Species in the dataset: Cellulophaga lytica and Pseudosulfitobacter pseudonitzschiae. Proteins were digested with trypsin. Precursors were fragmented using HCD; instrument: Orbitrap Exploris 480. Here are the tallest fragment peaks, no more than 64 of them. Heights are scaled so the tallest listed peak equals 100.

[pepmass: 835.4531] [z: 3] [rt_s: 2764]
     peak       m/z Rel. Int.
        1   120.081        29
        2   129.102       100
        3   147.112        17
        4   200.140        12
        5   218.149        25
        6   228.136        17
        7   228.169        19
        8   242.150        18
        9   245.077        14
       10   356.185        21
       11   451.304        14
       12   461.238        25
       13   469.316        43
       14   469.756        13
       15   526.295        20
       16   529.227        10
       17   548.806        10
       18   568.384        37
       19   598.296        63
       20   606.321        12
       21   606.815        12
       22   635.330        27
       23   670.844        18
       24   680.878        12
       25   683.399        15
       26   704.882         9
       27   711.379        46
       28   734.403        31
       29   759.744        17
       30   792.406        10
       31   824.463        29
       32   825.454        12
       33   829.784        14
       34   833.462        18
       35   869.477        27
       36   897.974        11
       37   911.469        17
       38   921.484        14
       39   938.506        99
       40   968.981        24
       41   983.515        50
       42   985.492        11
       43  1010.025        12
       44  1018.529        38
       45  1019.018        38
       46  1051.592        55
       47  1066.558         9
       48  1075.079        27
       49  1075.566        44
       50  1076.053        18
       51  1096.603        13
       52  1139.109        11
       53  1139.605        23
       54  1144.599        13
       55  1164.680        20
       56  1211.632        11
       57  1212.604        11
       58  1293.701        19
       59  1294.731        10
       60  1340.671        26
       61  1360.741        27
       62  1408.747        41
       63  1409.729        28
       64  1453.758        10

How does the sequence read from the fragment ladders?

Since the precursor at m/z 835.4531 has charge 3+, its neutral mass is 2503.337 Da.

For the y series, read from the C-terminus and start from water plus a proton (19.018):
y1 147.112: +128.094 = K
y2 218.149: +71.037 = A
y4 461.238: +243.089 = a gap, perhaps D + Q, or E + N, or G + W
y5 598.296: +137.058 = H
y6 711.379: +113.083 = L/I
y7 824.463: +113.084 = L/I
y8 938.506: +114.043 = N
y9 1051.592: +113.086 = L/I
y10 1164.680: +113.088 = L/I
y12 1408.747: +244.067 = a gap, perhaps D + E
Step from the final y ion to the whole peptide (MH+): 1095.60 = an open gap

Series: b; read from: N-terminus; start: a proton (1.007):
b? 228.136: +227.129 = a gap, perhaps A + R, or L/I + N, or Q + V
b? 469.316: +241.180 = a gap, perhaps K + L/I
b? 568.384: +99.068 = V
b? 683.399: +115.015 = D
b? 869.477: +186.078 = a gap, perhaps W, or A + D, or E + G
b? 983.515: +114.038 = N
b? 1096.603: +113.088 = L/I
b? 1211.632: +115.029 = D
b? 1340.671: +129.039 = E
b? 1453.758: +113.087 = L/I

Result: <gap 227.129><gap 241.180>VD<gap 186.078>NLDELLNLLH<gap 243.089>AK, incomplete where a mass is shown. L = Leu or Ile.

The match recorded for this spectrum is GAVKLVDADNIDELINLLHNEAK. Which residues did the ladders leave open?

Gap 227.129 -> GAV (227.127)
Gap 241.180 -> KL (241.179)
Gap 186.078 -> AD (186.064)
Gap 243.089 -> NE (243.086)
Calculated mass 2503.328 Da; observed 2503.337 Da.

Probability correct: 0.99
Identified fragments:
- y1, 147.112
- y2, 218.149
- y4, 461.238
- y5, 598.296
- y6, 711.379
- y7, 824.463
- y8, 938.506
- y8^2, 469.756
- y9, 1051.592
- y9^2, 526.295
- y10, 1164.680
- y11, 1293.701
- y12, 1408.747
- y12^2, 704.882
- y16^2, 911.469
- y17^2, 968.981
- y18^2, 1018.529
- y19^2, 1075.079
- y20^2, 1139.109
- y20^3, 759.744
- b3, 228.136
- b5, 469.316
- b6, 568.384
- b7, 683.399
- b9, 869.477
- b10, 983.515
- b11, 1096.603
- b11^2, 548.806
- b12, 1211.632
- b12^2, 606.321
- b13, 1340.671
- b13^2, 670.844
- b14, 1453.758
- y1-H2O, 129.102
- y8-NH3, 921.484
- y19-NH3^2, 1066.558
- b5-H2O, 451.304
- a3, 200.140
- parent-NH3^3, 829.784
- int VK, 228.169
- int DE, 245.077
- y20^2+i, 1139.605